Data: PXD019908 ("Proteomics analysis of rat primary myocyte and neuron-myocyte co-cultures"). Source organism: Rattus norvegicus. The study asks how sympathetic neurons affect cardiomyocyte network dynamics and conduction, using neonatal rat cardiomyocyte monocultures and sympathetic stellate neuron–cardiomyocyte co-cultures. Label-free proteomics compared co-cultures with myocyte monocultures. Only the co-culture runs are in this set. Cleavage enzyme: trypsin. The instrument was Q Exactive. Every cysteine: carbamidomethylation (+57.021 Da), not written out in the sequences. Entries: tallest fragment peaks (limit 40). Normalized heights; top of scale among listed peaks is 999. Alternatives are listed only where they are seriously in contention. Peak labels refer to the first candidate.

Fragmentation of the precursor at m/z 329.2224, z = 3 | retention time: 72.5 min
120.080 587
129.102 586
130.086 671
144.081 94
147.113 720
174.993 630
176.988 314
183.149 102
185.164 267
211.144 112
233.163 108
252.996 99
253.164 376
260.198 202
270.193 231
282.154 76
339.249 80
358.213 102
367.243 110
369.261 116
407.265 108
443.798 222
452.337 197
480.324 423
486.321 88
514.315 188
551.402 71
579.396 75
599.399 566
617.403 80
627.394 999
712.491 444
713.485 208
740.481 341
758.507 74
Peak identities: 147.113 -> y1, 260.198 -> y2, 407.265 -> y3, 617.403 -> y5, 443.798 -> y7(2+), 369.261 -> b3, 579.396 -> b5, 129.102 -> y1-H2O, 130.086 -> y1-NH3, 185.164 -> a2, 551.402 -> a5, 358.213 -> internal-PIF, 367.243 -> internal-IRP, 514.315 -> internal-RPIF, 120.080 -> imm. F
Putative IDs:
1) VIRPIFLK: 85%
2) VIRPLFLK: 15%
PTMs: none | Formula: C49H84N12O9 | Cleavages seen: 5 of 7 | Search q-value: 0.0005